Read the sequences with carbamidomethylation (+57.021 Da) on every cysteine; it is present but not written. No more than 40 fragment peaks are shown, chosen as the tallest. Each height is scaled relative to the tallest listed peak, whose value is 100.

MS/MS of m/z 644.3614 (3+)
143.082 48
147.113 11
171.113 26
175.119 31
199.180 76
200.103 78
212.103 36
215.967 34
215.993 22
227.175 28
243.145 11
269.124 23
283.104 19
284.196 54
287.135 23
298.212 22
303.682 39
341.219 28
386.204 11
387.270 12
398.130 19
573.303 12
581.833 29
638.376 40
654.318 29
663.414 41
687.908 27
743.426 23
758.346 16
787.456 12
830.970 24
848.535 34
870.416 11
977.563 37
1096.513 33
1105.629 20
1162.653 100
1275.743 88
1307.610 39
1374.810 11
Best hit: AAGASAQVLGQEGKYILVR (confidence 99%)
Modifications: none
Elemental formula: C85H143N25O26
Theoretical neutral mass: 1930.0636 Da
Intensity explained: 65%
Measured neutral mass: 1930.062 Da
Interpreted peaks: 143.08 = b2, 171.11 = int LG, 175.12 = y1, 199.18 = int IL-CO, 200.10 = b3, 227.18 = int IL, 269.12 = int SAQ-H2O, 287.14 = int SAQ, 341.22 = int QVL, 386.20 = int SAQV, 387.27 = y3, 581.83 = y10^2+, 638.38 = y11^2+, 663.41 = y5, 687.91 = y12^2+, 743.43 = y13-NH3^2+, 787.46 = y14^2+, 830.97 = y15^2+, 848.54 = y7, 1105.63 = y9, 1162.65 = y10, 1275.74 = y11, 1374.81 = y12

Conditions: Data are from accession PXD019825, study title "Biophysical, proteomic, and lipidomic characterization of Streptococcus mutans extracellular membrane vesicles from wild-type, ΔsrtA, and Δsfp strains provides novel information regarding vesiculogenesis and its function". This one is from Streptococcus mutans serotype C. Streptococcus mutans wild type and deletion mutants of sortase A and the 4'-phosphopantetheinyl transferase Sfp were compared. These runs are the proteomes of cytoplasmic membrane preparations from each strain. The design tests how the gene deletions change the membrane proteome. The sample: material: cytoplasmic membrane; medium: Terleckyj defined medium; genotype: wild type. Cleavage enzyme: trypsin. Which instrument? Q Exactive HF.